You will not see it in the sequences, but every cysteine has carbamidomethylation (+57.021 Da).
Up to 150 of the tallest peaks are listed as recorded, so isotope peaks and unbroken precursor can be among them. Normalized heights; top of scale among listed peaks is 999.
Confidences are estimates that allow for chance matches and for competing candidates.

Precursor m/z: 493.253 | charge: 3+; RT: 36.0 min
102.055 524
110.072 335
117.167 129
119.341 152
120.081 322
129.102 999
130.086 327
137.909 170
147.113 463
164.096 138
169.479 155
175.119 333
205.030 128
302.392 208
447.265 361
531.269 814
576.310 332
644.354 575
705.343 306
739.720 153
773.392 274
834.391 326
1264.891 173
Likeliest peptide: [Carbamyl]-RMSLIEEEGSKR
Est. probability: 70%
Competing matches: anything else 30%
Neutral mass: 1476.737 Da
Matched peaks:
ion	m/z
y1	175.12
y4	447.27
y5	576.31
y6	705.34
y7	834.39
b4	531.27
b5	644.35
b6	773.39
imm E	102.06

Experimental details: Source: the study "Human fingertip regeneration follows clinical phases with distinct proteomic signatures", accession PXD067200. organism=Homo sapiens. Experimental condition: material: wound fluid; clinical group: fingertip amputation wound; treatment: silicone finger cap. Digestion of the proteins employed trypsin. The instrument used was Q Exactive HF.